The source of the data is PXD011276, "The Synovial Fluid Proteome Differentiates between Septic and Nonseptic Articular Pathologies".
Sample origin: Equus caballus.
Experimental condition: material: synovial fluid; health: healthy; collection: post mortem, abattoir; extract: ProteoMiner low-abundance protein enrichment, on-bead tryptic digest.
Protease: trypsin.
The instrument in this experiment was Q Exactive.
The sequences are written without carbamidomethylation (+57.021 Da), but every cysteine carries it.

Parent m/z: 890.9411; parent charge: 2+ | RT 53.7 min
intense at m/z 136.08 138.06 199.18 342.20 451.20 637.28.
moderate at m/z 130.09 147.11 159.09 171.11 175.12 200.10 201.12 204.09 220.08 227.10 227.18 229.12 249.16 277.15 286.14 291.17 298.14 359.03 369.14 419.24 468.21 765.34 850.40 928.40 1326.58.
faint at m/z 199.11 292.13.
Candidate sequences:
1. ILDLGNNIYQWCGSK [99%]
Modifications: only the fixed ones; Error: +3.5 ppm; Protein: Gelsolin (GSN, Q28372); Peptide ends: one end was not made by the enzyme; Order not fixed by the main ion series: G5-I8, G13-S14
Identified fragments: 147.11 -> y1 +K | 291.17 -> y3 +GS | 451.20 -> y4 +C | 637.28 -> y5 +W | 765.34 -> y6 +Q | 928.40 -> y7 +Y | 1326.58 -> y11 | 227.18 -> b2 +IL | 342.20 -> b3 +D | 130.09 -> y1-NH3 | 199.18 -> a2 | 171.11 -> int. LG | 201.12 -> int. LD-CO | 229.12 -> int. LD | 249.16 -> int. IY-CO | 277.15 -> int. IY | 286.14 -> int. DLG | 292.13 -> int. YQ | 136.08 -> Y immonium | 159.09 -> W immonium